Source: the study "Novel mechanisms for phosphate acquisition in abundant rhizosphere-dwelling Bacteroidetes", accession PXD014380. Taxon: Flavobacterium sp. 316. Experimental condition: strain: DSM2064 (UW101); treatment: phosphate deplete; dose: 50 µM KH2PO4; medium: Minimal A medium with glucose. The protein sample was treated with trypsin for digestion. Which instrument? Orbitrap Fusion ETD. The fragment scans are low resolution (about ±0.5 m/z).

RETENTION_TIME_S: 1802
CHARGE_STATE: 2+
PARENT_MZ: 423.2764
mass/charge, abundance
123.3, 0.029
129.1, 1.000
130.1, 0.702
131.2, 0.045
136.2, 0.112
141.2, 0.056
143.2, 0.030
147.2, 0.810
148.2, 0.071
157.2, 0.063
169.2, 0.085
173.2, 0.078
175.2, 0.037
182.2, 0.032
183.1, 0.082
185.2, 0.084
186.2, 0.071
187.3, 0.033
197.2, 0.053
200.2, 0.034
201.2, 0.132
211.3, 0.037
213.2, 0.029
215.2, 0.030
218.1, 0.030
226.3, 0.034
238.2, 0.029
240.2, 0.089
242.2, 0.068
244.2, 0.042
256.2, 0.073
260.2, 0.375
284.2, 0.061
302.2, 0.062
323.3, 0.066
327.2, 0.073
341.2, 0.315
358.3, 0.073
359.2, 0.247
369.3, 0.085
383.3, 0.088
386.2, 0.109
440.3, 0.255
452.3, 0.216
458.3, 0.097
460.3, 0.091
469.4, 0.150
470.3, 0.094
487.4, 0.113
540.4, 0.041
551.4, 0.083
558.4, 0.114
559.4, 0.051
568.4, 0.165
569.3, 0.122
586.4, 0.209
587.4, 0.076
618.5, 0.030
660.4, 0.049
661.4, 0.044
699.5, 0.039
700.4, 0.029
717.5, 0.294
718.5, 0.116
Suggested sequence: KGSLTVLK
Conf.: low
Alternative assignments: KGSITVIK [low]
The I/L forms fit the peaks equally well.
Assigned peaks, assuming the first:
y1: 147.2
y2: 260.2
y4: 460.3
y6: 660.4
y7: 717.5
b2: 186.2
b4: 386.2
b5: 487.4
b6: 586.4
y1-H2O: 129.1
y2-H2O: 242.2
y3-H2O: 341.2
b2-NH3: 169.2
b3-NH3: 256.2
b4-NH3: 369.3
b5-H2O: 469.4
b6-H2O: 568.4
a4: 358.3
a6: 558.4
y3 or y7(2+): 359.2
b6+i: 587.4
y7+i: 718.5